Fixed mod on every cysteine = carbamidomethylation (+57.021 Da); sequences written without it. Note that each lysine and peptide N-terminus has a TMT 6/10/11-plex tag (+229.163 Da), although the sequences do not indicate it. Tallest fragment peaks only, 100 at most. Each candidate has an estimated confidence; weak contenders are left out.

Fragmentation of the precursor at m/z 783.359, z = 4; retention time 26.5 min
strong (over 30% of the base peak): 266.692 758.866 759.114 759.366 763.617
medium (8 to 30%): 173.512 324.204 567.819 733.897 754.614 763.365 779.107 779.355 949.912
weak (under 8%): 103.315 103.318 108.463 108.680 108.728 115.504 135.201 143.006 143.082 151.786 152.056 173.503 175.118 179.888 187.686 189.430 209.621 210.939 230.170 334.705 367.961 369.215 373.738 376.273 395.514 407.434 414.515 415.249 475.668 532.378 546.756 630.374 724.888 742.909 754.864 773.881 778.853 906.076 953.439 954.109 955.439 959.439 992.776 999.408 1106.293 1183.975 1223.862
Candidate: GQPRS[Phospho]QEESEEGEEDATSEVDKR
Estimated probability: 0.98
Share of listed intensity explained: 68%
Backbone bonds with an ion: 9 of 22
Measured neutral mass: 3129.407 Da
Stretches of unproven order: G1-Q2, P3-R4, S5-E7, S9-D15, A16-E19
Peak labels:
175.12 → y_1
230.17 → whole tag
266.69 → y_2(2+)
324.20 → y_3(2+)
334.71 → b_4(2+)
369.22 → b_5-H3PO4(2+)
373.74 → y_4(2+)
415.25 → b_2
532.38 → y_2
546.76 → b_7(2+)
567.82 → y_8(2+)
630.37 → y_3-NH3
758.87 → prec-H3PO4(4+)
759.11 → prec-H3PO4(4+) iso1
759.37 → prec-H3PO4(4+) iso2
763.37 → b_12-H3PO4(2+)
773.88 → y_12-H2O(2+)
778.85 → prec-H2O(4+)
779.11 → prec-NH3(4+)
779.36 → prec-NH3(4+) iso1
906.08 → y_21(3+)
949.91 → b_15-H3PO4(2+)
955.44 → y_15(2+)
1183.98 → b_19-H2O(2+)

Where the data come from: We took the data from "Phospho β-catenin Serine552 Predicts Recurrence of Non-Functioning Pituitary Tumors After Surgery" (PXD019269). Source organism: Homo sapiens. Sample details: material: pituitary tumour tissue; clinical group: non-functioning pituitary tumour; extract: TiO2 phosphopeptide enrichment; tmt channels: non-invasive/non-recurrent (126), invasive (127, 129), recurrent (130); fraction: bRPLC fraction 1. The proteins underwent trypsin digestion. Instrument: LTQ Orbitrap, HCD.